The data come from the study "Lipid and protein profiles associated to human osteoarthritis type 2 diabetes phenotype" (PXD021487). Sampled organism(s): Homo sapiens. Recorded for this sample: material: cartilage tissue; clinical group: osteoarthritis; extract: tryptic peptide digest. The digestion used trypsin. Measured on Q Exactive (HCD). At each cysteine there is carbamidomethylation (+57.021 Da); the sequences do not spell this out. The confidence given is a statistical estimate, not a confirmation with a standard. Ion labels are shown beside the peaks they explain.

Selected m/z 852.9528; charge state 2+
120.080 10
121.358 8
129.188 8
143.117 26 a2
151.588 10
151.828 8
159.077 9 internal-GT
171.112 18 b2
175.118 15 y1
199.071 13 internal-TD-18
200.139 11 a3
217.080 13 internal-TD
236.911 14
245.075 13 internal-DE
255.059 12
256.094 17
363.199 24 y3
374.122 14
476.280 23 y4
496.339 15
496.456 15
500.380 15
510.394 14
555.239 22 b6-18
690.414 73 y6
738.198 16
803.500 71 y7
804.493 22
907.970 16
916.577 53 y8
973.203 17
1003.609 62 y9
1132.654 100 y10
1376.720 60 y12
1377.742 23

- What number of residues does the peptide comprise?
  16 amino acid residues.

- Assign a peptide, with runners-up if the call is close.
  GLGTDEESILTLLTSR
Conf.: secure, 99%

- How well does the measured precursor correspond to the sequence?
  The m/z should be 852.9543 in theory, so the error is -1.8 ppm.

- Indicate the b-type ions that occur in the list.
  b2.